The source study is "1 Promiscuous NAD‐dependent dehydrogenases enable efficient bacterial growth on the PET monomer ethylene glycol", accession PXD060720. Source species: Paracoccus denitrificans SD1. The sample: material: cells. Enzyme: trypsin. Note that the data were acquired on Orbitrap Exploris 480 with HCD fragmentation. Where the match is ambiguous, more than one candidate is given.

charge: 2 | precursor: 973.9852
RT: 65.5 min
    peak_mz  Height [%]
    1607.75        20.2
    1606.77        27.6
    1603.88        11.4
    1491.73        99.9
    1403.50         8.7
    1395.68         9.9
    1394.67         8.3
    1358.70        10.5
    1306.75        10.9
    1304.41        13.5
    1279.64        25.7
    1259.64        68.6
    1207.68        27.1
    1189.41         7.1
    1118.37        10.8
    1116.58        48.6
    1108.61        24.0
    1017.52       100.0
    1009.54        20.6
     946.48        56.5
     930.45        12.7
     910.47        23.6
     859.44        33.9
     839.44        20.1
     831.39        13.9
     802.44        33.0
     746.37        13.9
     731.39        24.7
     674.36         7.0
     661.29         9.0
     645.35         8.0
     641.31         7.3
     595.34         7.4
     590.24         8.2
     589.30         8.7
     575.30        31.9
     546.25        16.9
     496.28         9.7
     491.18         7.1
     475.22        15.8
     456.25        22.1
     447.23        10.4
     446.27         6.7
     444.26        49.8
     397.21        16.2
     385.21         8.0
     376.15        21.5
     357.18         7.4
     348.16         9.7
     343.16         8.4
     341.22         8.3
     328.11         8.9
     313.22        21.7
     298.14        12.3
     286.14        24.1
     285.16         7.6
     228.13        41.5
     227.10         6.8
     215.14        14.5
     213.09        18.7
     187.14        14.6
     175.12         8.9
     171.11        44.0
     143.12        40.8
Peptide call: AVGLDPDYVASGAGVMPATR, 99%
Modified residues: none
Calculated monoisotopic mass: 1945.9568 Da
Intensity explained: 65%
Bonds covered: 15 of 19
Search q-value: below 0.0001
Measured neutral mass: 1945.956 Da
Order not shown by the fragments: A1-V2, G12-A13, P17-T19
Fragment ions: {"a2": 143.12, "b2": 171.11, "y1": 175.12, "int DP": 213.09, "b3": 228.13, "int GAGV": 285.16, "int GLD": 286.14, "a4": 313.22, "int DPD": 328.11, "b4": 341.22, "int PDY": 376.15, "int VGLD": 385.21, "y4": 444.26, "b5": 456.25, "int PDYV": 475.22, "int DPDY": 491.18, "int PDYVA": 546.25, "y5": 575.30, "y6": 674.36, "y7": 731.39, "y15++": 746.37, "b8": 831.39, "y9": 859.44, "b9": 930.45, "y10": 946.48, "y11": 1017.52, "y12": 1116.58, "y13": 1279.64, "y14": 1394.67, "y14 13C": 1395.68, "y15": 1491.73, "y16": 1606.77}